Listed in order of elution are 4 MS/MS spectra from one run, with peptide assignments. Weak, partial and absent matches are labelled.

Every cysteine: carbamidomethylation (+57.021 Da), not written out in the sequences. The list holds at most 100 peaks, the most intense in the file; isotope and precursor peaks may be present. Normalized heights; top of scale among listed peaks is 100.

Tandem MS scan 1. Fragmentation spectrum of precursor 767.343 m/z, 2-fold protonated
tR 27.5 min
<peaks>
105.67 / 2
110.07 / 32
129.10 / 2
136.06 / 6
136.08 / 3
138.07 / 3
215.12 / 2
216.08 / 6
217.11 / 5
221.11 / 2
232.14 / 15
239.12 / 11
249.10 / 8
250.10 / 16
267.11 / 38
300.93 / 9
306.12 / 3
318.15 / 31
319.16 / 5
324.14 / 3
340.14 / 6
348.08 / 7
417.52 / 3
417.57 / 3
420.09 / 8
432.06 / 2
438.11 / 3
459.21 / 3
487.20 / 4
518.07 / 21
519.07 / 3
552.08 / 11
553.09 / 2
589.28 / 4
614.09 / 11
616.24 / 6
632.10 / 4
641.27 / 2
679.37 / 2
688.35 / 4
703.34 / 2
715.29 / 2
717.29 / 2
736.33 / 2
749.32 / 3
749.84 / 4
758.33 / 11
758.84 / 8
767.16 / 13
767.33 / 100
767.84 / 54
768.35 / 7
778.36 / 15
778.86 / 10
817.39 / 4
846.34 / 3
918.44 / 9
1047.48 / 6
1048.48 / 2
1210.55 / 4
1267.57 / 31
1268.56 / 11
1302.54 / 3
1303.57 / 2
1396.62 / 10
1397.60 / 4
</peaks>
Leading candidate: HEGYETEVQNN(deam)GR, probability 0.99
Matched intensity: 36%
Peak labels: y(2)+ 232.14; y(5)+ 589.28; y(6)+ 688.35; y(7)+ 817.39; y(8)+ 918.44; y(9)+ 1047.48; y(10)+ 1210.55; y(11)+ 1267.57; y(12)+ 1396.62; b(2)+ 267.11; b(3)+ 324.14; b(4)+ 487.20; b(5)+ 616.24; b(6)+ 717.29; b(7)+ 846.34; b(11)+ 1302.54; y(2)-NH3+ 215.12; b(2)-H2O+ 249.10; b(3)-H2O+ 306.12; a(2)+ 239.12; a(4)+ 459.21; precursor-H2O++ 758.33; immonium H 110.07; immonium Y 136.08; precursor-H2O++ M+1 758.84; y(9)+ M+1 1048.48

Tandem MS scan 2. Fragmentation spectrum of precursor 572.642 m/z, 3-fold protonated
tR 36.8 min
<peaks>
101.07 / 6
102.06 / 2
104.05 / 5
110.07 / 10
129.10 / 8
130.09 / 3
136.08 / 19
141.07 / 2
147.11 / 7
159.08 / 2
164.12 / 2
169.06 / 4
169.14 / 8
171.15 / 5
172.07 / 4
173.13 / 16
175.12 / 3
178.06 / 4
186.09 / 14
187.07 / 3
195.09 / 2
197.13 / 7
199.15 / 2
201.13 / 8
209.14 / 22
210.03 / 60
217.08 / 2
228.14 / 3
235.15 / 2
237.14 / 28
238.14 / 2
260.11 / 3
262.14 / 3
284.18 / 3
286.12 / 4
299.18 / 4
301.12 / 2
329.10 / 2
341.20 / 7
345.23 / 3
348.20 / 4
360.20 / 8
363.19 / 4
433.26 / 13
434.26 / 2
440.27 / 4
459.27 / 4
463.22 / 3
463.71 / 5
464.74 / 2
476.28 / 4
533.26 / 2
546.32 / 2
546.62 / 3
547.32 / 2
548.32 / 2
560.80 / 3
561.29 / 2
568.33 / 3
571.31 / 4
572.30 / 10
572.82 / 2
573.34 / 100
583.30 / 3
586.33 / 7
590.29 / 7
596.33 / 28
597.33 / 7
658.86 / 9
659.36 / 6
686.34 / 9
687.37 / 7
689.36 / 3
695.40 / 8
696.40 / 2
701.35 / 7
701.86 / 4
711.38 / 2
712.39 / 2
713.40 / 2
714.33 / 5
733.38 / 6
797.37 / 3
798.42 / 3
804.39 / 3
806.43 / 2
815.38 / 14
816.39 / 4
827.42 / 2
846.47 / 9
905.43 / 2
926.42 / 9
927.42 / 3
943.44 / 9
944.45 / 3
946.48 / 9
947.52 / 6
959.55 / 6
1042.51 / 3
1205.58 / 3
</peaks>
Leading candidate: NGNIPVKQDCIISEK via the M+1 peak, probability 0.55
Peak labels: y(1)+ 147.11; y(3)+ 363.19; y(4)+ 476.28; y(9)++ 560.80; y(11)++ 658.86; b(2)+ 172.07; b(3)+ 286.12; y(1)-H2O+ 129.10; y(1)-NH3+ 130.09; immonium Q 101.07; immonium E 102.06; y(11)++ M+1 659.36

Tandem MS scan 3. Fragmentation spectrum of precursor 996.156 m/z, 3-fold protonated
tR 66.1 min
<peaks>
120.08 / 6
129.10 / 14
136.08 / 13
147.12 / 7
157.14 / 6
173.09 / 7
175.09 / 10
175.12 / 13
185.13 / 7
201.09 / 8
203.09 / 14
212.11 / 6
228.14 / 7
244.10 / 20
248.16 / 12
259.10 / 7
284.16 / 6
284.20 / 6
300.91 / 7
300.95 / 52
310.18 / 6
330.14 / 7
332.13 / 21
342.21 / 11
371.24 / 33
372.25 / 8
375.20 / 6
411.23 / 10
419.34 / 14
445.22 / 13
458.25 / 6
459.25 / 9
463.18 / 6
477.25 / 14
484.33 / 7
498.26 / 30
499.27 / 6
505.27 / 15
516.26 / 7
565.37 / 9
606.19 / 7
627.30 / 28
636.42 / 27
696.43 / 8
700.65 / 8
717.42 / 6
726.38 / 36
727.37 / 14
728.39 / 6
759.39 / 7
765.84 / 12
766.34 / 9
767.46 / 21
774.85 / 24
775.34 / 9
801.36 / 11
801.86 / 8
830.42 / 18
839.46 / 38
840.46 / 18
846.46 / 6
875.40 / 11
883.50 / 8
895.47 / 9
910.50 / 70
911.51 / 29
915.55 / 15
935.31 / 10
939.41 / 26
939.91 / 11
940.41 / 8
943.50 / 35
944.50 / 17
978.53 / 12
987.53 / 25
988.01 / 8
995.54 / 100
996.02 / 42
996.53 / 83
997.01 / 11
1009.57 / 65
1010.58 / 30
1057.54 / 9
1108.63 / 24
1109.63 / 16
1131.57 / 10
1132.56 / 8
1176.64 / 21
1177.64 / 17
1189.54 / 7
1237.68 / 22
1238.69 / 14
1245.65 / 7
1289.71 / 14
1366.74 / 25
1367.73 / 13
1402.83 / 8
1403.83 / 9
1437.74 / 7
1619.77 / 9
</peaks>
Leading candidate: MAELADKAINDCDTAEEVVALVESYTK via the M+1 peak, probability 0.99
Matched intensity: 49%
Peak labels: y(1)+ 147.12; y(2)+ 248.16; y(3)+ 411.23; y(4)+ 498.26; y(5)+ 627.30; y(6)+ 726.38; y(7)+ 839.46; y(8)+ 910.50; y(9)+ 1009.57; y(9)++ 505.27; y(10)+ 1108.63; y(11)+ 1237.68; y(12)+ 1366.74; y(13)+ 1437.74; b(2)+ 203.09; b(3)+ 332.13; b(4)+ 445.22; b(5)+ 516.26; b(7)+ 759.39; b(8)+ 830.42; b(9)+ 943.50; b(10)+ 1057.54; b(14)++ 774.85; b(17)++ 939.41; y(1)-H2O+ 129.10; b(14)-H2O++ 765.84; b(15)-H2O++ 801.36; a(2)+ 175.09; internal LA-CO 157.14; internal TA 173.09; internal LA 185.13; internal AE 201.09; internal IN 228.14; internal EE 259.10; internal VAL 284.20; internal LVE 342.21; immonium Y 136.08; y(4)+ M+1 499.27; b(14)-H2O++ M+1 766.34; b(15)-H2O++ M+1 801.86; y(8)+ M+1 911.51; b(17)++ M+1 939.91; b(17)++ M+2 940.41; b(9)+ M+1 944.50; y(10)+ M+1 1109.63; y(11)+ M+1 1238.69; y(12)+ M+1 1367.73

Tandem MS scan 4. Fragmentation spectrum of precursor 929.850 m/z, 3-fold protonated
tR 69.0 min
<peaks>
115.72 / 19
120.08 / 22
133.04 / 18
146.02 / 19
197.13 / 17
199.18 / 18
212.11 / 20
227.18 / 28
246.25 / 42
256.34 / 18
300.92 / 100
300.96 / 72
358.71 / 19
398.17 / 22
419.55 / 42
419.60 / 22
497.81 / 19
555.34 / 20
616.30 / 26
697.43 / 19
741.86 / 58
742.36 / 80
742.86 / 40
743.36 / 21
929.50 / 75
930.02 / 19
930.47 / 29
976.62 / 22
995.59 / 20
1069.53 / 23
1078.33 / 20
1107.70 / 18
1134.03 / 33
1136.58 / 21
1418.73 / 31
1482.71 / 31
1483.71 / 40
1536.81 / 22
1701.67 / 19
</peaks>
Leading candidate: LILASGVTPAALPVPN(deam)ADLENIFFM(ox)R via the M+1 peak, probability 0.25; else LILASGVTPAALPVPNADLEN(deam)IFFM(ox)R via the M+1 peak, probability 0.25; else LILASGVTPAALPVPNADLENIFFM(ox)R via the M+2 peak, probability 0.05
Peak labels, assuming the first: y(4)+ 616.30; y(12)+ 1483.71; y(12)++ 742.36; b(2)+ 227.18; b(12)+ 1107.70; y(21)-NH3++ 1136.58; a(2)+ 199.18; immonium F 120.08; y(12)++ M+1 742.86; y(12)++ M+2 743.36

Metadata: Experimental condition: material: bacterial cells; medium: meat simulation medium; time: exponential growth phase. The sample was digested using trypsin. The instrument was Q Exactive HF-X, and the fragmentation method was HCD.